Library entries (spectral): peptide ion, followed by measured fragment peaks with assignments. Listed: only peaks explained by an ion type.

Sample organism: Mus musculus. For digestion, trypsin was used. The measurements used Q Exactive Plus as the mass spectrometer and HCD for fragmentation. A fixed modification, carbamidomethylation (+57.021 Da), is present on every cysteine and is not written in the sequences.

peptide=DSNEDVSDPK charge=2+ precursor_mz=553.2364
84.045 15 imm E-18
84.081 24 imm K-17
87.056 20 imm N
88.040 19 a1
102.055 15 imm E
129.102 47 y1-18
130.086 16 y1-17
147.113 27 y1
175.071 17 a2
185.056 5 b2-18
203.066 12 b2
226.154 14 y2-18
244.165 100 y2
446.221 11 y4
545.296 11 y5
660.322 13 y6
789.360 7 y7
903.407 5 y8
Est. probability: 99%

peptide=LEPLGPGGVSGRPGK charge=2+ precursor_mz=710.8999
102.055 7 imm E
112.087 6 imm R-17
129.102 13 y1-18
130.086 6 y1-17
147.112 10 y1
215.138 11 a2
243.132 12 b2
268.165 18 int. PLG
301.187 6 y3
340.191 5 b3
400.229 6 int. VSGR
456.256 17 y10(2+)
484.766 36 y11(2+)
497.282 7 y5-17
541.303 9 y12(2+)
589.834 100 y13(2+)
601.337 13 y6
646.363 21 b7-18
757.431 9 y8
814.444 6 y9
911.503 41 y10
968.524 53 y11
1081.609 8 y12
1178.658 12 y13
Est. probability: 99%